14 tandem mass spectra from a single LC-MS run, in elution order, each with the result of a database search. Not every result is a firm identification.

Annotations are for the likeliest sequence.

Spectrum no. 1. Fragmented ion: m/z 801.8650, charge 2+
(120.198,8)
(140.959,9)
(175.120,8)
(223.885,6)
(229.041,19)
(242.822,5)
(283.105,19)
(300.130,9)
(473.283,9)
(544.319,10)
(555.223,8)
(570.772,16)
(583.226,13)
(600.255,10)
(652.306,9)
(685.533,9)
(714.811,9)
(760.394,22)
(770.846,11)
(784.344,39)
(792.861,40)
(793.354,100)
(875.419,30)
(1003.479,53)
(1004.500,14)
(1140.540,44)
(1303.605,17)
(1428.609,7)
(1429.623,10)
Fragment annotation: y1 +R at 175.120 | y4 +AIN at 473.283 | y5 +A at 544.319 | y7 +SE at 760.394 | y8 +D at 875.419 | y9 +Q at 1003.479 | y10 +H at 1140.540 | y10^2 at 570.772 | y11 +Y at 1303.605 | y11^2 at 652.306 | b2 +(+57.02)-QN at 300.130 | b4 +YH at 600.255 | b12 at 1428.609 | b12^2 at 714.811 | b2-NH3 at 283.105 | b4-NH3 at 583.226 | p-H2O^2 at 792.861 | p-NH3^2 at 793.354 | b12+i at 1429.623
Candidates:
1) (+57.02)-QNYHQDSEAAINR	50%
2) anything else	50%
Measured neutral mass: 1601.715 Da

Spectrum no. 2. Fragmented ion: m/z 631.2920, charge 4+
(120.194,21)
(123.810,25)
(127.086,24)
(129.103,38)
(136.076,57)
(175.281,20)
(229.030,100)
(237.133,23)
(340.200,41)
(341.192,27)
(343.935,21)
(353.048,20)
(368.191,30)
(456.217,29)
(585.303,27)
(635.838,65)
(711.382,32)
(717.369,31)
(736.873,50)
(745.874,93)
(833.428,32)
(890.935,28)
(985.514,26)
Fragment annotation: y3 +GHK at 341.192 | y4 +N(+0.98) at 456.217 | y7 +AAL at 711.382 | y9 +HH at 985.514 | y11^2 +AL at 585.303 | y12^2 +T at 635.838 | y13^2 +Y at 717.369 | y14^2 +G at 745.874 | b4 at 368.191 | y1-H2O at 129.103 | y14-H2O^2 at 736.873 | a2 at 127.086 | immonium Y at 136.076
Candidates:
1) GPNVNC(+57.02)TDSSGYTALHHAALN(+0.98)GHK	90%
Mass error: -0.6 ppm | Measured neutral mass: 2521.139 Da

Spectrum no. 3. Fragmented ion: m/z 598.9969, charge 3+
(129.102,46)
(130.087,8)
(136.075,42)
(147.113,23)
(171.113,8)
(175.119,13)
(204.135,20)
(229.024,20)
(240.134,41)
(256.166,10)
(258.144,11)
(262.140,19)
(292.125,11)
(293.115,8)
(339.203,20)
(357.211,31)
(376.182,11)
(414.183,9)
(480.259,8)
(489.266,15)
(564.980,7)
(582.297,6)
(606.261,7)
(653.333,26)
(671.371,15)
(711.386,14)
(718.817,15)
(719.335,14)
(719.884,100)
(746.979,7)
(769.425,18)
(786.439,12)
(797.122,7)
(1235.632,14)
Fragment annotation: y1 +K at 147.113 | y2 +G at 204.135 | y4 +GN(+0.98) at 376.182 | y5 +L at 489.266 | y8 +PTV at 786.439 | y14^2 at 719.884 | y14^3 at 480.259 | y15^2 +V at 769.425 | b2 +EK at 258.144 | b3 +V at 357.211 | y1-H2O at 129.102 | y1-NH3 at 130.087 | b2-H2O at 240.134 | b3-H2O at 339.203 | internal GL at 171.113 | internal PGLNRD at 653.333
Candidates:
1) EKVPGLNRDPTVLGN(+0.98)GK	98%
Mass error: +3.0 ppm | Measured neutral mass: 1793.969 Da

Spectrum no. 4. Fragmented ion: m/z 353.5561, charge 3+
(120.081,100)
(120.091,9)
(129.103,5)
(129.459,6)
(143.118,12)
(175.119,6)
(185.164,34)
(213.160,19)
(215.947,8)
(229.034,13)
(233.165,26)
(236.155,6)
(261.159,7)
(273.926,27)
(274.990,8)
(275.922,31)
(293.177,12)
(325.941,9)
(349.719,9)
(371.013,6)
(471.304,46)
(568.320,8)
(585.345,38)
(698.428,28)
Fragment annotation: y1 +R at 175.119 | y4 +PAK at 471.304 | y4^2 at 236.155 | y5 +N at 585.345 | y5^2 at 293.177 | y6 +L at 698.428 | y6^2 at 349.719 | b2 +FL at 261.159 | y5-NH3 at 568.320 | a2 at 233.165 | internal LV-CO at 185.164 | internal LV at 213.160 | immonium F at 120.081
Candidates:
1) FLVLNPAKR selected as M+1	99%
Measured neutral mass: 1057.646 Da (M+1 peak)

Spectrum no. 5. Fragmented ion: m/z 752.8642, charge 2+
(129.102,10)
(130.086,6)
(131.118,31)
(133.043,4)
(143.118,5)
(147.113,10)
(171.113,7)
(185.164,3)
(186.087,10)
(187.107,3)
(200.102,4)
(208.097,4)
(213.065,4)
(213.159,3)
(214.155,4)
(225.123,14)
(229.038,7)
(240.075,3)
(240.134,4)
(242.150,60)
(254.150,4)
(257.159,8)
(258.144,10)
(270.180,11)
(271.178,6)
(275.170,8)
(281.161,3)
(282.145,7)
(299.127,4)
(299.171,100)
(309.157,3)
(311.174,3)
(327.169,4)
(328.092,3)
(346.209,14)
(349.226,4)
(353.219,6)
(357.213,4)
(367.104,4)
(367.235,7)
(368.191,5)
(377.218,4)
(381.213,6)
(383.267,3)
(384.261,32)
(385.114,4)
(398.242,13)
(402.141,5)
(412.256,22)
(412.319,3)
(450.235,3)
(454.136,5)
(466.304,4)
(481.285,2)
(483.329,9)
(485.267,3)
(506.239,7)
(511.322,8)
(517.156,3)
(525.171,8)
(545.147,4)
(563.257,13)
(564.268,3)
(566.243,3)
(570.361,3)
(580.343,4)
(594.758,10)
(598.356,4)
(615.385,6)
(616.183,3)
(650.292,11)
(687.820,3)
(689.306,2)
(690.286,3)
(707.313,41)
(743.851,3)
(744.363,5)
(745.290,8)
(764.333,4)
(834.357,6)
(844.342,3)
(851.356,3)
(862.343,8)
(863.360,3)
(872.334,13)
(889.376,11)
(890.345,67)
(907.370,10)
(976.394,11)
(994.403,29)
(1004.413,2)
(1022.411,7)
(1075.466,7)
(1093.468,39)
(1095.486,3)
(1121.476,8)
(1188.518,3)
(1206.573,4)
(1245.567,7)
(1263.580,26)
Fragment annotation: y1 +K at 147.113 | y2 +Q at 275.170 | y3 +A at 346.209 | y4 +C(+57.02) at 506.239 | y5 +G at 563.257 | y12 at 1263.580 | b2 +LQ at 242.150 | b3 +G at 299.171 | b4 +V at 398.242 | y1-H2O at 129.102 | y1-NH3 at 130.086 | y2-H2O at 257.159 | y2-NH3 at 258.144 | y12-H2O at 1245.567 | b2-NH3 at 225.123 | b3-H2O at 281.161 | b3-NH3 at 282.145 | b4-NH3 at 381.213 | a2 at 214.155 | a3 at 271.178 | immonium C(cam) at 133.043
Candidates:
1) LQGVVSWGDGC(+57.02)AQK	99%
Mass error: -0.1 ppm | Measured neutral mass: 1503.714 Da

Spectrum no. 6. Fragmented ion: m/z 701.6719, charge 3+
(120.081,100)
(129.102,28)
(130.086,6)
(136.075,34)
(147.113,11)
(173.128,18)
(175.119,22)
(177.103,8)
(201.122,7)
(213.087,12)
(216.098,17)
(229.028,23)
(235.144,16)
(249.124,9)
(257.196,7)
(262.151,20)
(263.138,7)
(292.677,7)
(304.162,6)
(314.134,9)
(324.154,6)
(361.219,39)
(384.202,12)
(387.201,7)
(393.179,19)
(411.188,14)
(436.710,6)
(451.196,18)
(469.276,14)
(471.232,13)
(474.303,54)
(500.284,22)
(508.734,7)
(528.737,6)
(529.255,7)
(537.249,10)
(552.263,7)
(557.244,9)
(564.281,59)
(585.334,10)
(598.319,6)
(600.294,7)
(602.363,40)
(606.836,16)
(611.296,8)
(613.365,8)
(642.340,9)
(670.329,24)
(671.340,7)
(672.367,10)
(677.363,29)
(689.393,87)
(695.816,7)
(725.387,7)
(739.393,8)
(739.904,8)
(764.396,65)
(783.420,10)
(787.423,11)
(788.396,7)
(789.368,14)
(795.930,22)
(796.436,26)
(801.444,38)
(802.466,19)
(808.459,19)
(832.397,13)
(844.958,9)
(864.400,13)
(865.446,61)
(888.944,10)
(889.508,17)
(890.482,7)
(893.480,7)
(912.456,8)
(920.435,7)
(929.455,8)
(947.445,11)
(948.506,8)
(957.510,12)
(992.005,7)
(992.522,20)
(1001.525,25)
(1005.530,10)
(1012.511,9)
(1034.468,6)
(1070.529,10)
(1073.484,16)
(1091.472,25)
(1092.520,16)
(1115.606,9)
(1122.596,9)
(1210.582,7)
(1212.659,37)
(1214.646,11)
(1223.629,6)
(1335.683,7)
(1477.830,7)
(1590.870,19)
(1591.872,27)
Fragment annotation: y1 +R at 175.119 | y2 +E at 304.162 | y3 +M(+15.99) at 451.196 | y4 +L at 564.281 | y5 +L at 677.363 | y6 +S at 764.396 | y7 +T at 865.446 | y8 +F at 1012.511 | b3 +VFH at 384.202 | b4 +S at 471.232 | b8 at 789.368 | b11 +TGS at 1034.468 | y3-CH4SO at 387.201 | y4-CH4SO at 500.284 | y5-CH4SO at 613.365 | y7-CH4SO at 801.444 | y9-CH4SO at 1005.530 | b5-H2O at 600.294 | b9-H2O^2 at 436.710 | b11-H2O^2 at 508.734 | b12-H2O at 1073.484 | internal GGT at 216.098 | internal SGFT at 393.179 | immonium F at 120.081
Candidates:
1) VFHSFGGGTGSGFTSLLM(+15.99)ER	99%
Mass error: +2.3 ppm | Measured neutral mass: 2101.994 Da

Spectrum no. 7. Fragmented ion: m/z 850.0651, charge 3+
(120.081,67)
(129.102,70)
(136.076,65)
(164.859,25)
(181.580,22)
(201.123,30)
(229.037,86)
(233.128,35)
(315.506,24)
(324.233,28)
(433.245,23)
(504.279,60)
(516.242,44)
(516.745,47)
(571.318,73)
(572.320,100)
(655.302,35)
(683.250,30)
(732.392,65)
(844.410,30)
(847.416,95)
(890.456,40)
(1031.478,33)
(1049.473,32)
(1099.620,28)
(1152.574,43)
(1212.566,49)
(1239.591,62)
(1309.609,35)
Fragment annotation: y5 at 504.279 | y7 +DI at 732.392 | y8 +D at 847.416 | y9 +W(+15.99) at 1049.473 | y10 +Y at 1212.566 | y11 +P at 1309.609 | y11^2 at 655.302 | b8 at 890.456 | b10 +FD at 1152.574 | b11 +S at 1239.591 | y1-H2O at 129.102 | y2-NH3 at 201.123 | y9-H2O at 1031.478 | y9-H2O^2 at 516.242 | y9-NH3^2 at 516.745 | immonium F at 120.081 | immonium Y at 136.076
Candidates:
1) KILAGDYEFDSPYW(+15.99)DDISQAAK	35%
2) anything else	65%
Measured neutral mass: 2547.173 Da

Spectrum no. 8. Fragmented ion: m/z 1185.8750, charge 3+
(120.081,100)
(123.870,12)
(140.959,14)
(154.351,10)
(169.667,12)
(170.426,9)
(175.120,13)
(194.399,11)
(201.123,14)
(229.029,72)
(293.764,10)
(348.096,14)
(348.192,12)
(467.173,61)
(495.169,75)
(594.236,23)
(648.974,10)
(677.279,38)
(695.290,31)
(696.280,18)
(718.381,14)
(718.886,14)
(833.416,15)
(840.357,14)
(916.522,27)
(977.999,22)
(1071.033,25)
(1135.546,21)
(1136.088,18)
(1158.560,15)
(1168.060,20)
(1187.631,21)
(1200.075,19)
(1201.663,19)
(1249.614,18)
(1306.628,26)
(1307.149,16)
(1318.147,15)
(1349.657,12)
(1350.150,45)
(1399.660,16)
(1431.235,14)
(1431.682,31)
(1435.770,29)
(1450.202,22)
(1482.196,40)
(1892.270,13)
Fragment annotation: y1 +R at 175.120 | y8 at 916.522 | y11 +AVD at 1201.663 | y13 +PH at 1435.770 | y13^2 at 718.381 | y26^2 at 1349.657 | b3 +C(+39.99)FG at 348.096 | b4 +F at 495.169 | b5 +V at 594.236 | b6 +T at 695.290 | b6-H2O at 677.279 | a4 at 467.173 | internal FVT at 348.192 | immonium F at 120.081 | y13^2+i at 718.886
Candidates:
1) C(+39.99)FGFVTYSNVEEADAAM(+15.99)AASPHAVDGNTVELKR	40%
2) anything else	60%
Measured neutral mass: 3554.603 Da

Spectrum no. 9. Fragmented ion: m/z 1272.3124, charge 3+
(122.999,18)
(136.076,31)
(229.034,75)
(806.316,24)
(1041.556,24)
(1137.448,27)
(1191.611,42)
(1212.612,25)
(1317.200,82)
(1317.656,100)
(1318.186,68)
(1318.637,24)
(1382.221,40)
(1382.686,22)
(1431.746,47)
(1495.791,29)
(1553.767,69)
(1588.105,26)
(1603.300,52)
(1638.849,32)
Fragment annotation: nothing assigned
Candidates: no confident match
Measured neutral mass: 3813.915 Da

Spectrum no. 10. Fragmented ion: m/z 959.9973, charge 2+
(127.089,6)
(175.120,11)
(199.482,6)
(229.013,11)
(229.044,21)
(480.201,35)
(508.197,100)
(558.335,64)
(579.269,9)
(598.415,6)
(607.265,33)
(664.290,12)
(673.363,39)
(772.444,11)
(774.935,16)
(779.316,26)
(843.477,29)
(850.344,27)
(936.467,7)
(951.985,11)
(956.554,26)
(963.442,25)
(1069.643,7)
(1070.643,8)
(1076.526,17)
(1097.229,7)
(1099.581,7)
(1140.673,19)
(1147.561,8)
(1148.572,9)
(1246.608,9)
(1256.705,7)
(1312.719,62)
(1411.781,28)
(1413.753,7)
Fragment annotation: y1 +R at 175.120 | y7 at 772.444 | y8 +A at 843.477 | y9 +L at 956.554 | y10 +L at 1069.643 | b6 at 664.290 | b8 +EG at 850.344 | b9 +L at 963.442 | b10 +L at 1076.526 | b11 +A at 1147.561 | y10+i at 1070.643 | b11+i at 1148.572
Candidates:
1) HH(+15.99)TSGQEGLLAAGALRER	20%
2) H(+15.99)HTSGQEGLLAAGALRER	15%
3) anything else	65%
Measured neutral mass: 1917.980 Da

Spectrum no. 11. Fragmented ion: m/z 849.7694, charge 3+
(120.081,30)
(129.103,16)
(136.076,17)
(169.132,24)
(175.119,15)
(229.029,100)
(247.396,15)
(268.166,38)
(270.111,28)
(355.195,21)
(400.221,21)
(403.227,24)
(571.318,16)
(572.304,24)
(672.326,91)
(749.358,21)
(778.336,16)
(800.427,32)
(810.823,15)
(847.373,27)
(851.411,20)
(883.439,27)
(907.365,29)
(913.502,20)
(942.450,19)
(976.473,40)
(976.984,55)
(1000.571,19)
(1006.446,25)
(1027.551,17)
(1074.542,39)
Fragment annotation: y1 +R at 175.119 | y3 +VE at 403.227 | y6 +PGD at 672.326 | y7 +K at 800.427 | y8 +L at 913.502 | y9 +N at 1027.551 | y15^2 at 883.439 | y16^2 +W at 976.473 | y18^2 +PV at 1074.542 | b4 at 400.221 | b3-H2O at 268.166 | immonium F at 120.081
Candidates:
1) ATLNPVWN(+0.98)ETFVFNLKPGDVER	75%
2) anything else	25%
Measured neutral mass: 2546.286 Da

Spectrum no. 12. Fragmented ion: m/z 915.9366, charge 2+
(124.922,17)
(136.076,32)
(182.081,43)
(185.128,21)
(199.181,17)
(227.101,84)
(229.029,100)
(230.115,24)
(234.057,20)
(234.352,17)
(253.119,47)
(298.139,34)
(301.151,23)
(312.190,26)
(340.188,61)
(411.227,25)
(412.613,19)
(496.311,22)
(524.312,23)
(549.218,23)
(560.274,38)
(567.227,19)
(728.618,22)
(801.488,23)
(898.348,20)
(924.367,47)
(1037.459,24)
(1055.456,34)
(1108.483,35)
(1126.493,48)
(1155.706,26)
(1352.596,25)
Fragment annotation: y1 +Y at 182.081 | y2 +A at 253.119 | b5 at 567.227 | b9 at 1055.456 | b10 +A at 1126.493 | b12 +PE at 1352.596 | b5-H2O at 549.218 | b8-H2O at 924.367 | b10-H2O at 1108.483 | internal APE at 298.139 | internal PEI at 340.188 | internal IAPE at 411.227 | internal PEIIA at 524.312 | internal PDYIA at 560.274 | immonium Y at 136.076
Candidates:
1) TFC(+57.02)GTPDYIAPEIIAY	90%
Mass error: +2.2 ppm | Measured neutral mass: 1829.859 Da

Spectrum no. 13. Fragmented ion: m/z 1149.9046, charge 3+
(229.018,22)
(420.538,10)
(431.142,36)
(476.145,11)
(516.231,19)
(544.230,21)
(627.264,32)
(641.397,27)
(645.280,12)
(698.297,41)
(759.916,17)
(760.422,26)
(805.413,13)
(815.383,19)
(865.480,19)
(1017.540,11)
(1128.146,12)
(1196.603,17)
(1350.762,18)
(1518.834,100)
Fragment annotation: y6 at 641.397 | y8 +SH at 865.480 | y13 at 1350.762 | y15 +PA at 1518.834 | y15^2 at 759.916 | b4 at 431.142 | b5 +I at 544.230 | b6 +T at 645.280 | b8 +AV at 815.383 | b6-H2O at 627.264 | b7-H2O at 698.297 | a5 at 516.231 | internal AC(+57.02)DE at 476.145 | y15^2+i at 760.422
Candidates:
1) C(+39.99)VMGITAVEILNAC(+57.02)DEAVPAAVDSLSHPAVNLK	35%
2) anything else	65%
Measured neutral mass: 3446.692 Da

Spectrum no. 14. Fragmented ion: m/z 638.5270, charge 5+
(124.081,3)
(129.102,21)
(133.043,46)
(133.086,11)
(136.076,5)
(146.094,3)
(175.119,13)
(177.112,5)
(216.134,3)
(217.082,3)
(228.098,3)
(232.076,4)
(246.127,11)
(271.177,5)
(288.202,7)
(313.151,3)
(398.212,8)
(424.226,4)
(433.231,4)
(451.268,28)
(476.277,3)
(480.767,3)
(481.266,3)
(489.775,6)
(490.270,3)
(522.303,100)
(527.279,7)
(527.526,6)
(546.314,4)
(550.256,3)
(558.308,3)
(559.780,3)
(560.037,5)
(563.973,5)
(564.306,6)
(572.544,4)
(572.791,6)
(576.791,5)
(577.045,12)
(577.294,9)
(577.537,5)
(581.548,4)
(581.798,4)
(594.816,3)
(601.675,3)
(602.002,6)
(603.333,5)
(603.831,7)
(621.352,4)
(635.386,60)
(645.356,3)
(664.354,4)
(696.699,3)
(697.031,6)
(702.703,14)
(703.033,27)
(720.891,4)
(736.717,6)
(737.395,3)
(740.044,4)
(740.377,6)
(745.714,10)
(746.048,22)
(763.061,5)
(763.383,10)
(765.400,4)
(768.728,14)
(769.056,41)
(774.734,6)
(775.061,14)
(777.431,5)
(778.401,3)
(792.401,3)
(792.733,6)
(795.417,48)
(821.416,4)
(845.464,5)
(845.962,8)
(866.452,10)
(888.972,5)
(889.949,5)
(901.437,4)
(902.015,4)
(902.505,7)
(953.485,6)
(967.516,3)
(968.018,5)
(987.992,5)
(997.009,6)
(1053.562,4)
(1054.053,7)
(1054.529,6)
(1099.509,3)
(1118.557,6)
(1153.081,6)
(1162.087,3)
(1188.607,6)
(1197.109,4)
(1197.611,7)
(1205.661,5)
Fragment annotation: y1 +R at 175.119 | y2 +I at 288.202 | y3 +Y at 451.268 | y4 +A at 522.303 | y5 +I at 635.386 | y6 +C(+57.02) at 795.417 | y6^2 at 398.212 | y8 +SA at 953.485 | b5 at 527.279 | b6 +H at 664.354 | b7 +T at 765.400 | b8 +T at 866.452 | b9^2 +I at 490.270 | b11^2 +LN at 603.831 | b13^2 +PH at 720.891 | b14^2 +I at 777.431 | b15^2 +H at 845.962 | b15^3 at 564.306 | b16^2 +L at 902.505 | b16^3 at 602.002 | b17^2 +M at 968.018 | b19^2 +GD at 1054.053 | b19^3 at 703.033 | b20^2 +E at 1118.557 | b20^3 at 746.048 | b21^2 +S at 1162.087 | b21^3 at 775.061 | b22^2 +A at 1197.611 | y2-NH3 at 271.177 | y6-NH3 at 778.401 | b3-H2O at 313.151 | b9-H2O^2 at 481.266 | b11-H2O^2 at 594.816 | b21-H2O^2 at 1153.081 | b22-H2O^2 at 1188.607 | a7 at 737.395 | internal SK at 216.134 | internal ES at 217.082 | internal AC(+57.02) at 232.076 | immonium C(cam) at 133.043 | immonium Y at 136.076
Candidates:
1) N(+0.98)SKPVHTTILNPHIHLMGDESAC(+57.02)IAYIR	45%
2) NSKPVHTTILN(+0.98)PHIHLMGDESAC(+57.02)IAYIR	35%
3) NSKPVHTTILNPHIHLMGDESAC(+57.02)IAYIR selected as M+1	10%
Measured neutral mass: 3187.599 Da

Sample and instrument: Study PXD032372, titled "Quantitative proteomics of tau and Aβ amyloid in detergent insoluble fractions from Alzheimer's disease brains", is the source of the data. Biological source: Homo sapiens. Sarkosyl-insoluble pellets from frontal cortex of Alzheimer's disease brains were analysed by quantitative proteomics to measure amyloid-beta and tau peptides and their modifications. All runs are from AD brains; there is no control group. Conditions of this sample: material: frontal cortex; clinical group: Alzheimer's disease. Peptides were produced with trypsin as the protease. Spectra were acquired by HCD fragmentation; the instrument was Orbitrap Eclipse.